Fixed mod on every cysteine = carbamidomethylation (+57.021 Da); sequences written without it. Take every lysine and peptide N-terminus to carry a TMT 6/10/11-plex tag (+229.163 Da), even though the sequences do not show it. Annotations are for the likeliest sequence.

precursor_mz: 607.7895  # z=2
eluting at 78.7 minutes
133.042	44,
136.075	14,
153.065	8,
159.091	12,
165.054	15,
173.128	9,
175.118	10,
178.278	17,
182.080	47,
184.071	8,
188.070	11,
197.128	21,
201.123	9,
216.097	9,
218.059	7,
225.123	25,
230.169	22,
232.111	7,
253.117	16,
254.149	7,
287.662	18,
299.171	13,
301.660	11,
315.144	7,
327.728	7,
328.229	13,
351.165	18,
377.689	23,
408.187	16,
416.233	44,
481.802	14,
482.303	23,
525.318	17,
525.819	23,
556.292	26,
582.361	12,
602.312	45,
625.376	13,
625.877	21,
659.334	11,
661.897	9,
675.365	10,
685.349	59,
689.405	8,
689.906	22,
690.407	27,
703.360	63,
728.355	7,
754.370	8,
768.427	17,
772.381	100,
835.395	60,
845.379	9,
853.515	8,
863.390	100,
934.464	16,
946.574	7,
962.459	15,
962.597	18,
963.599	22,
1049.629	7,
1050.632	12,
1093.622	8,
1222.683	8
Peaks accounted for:
182.08 → y1 +Y
253.12 → y2 +A
416.23 → b2 +GE
602.31 → b3 +W
703.36 → b4 +T
863.39 → b5 +C
962.46 → b6 +V
685.35 → b4-H2O
845.38 → b5-H2O
675.37 → a4
835.40 → a5
934.46 → a6
133.04 → immonium C(cam)
136.08 → immonium Y
159.09 → immonium W
230.17 → intact tag
Peptide call: GEWTCVAY 99%
PTMs: only the fixed ones; Elemental formula: C52[13C]4H80N11[15N]O16S; Backbone bonds with an ion: 6 of 7; Neutral mass: 1213.564 Da; Termini: one end was not made by the enzyme; Order taken from the database: G1-E2

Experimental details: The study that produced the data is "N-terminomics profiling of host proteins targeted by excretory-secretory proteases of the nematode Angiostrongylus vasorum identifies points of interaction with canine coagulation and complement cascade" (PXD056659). Organisms in this study: Canis lupus familiaris and Angiostrongylus vasorum. Recorded for this sample: material: serum; health: healthy; tmt channels: Angiostrongylus vasorum ESP-treated and PBS control, 5 dogs each; extract: post-polymer N-terminal peptides (TAILS). The protein sample was treated with trypsin for digestion. How were the spectra acquired? On Orbitrap Fusion Lumos, using HCD.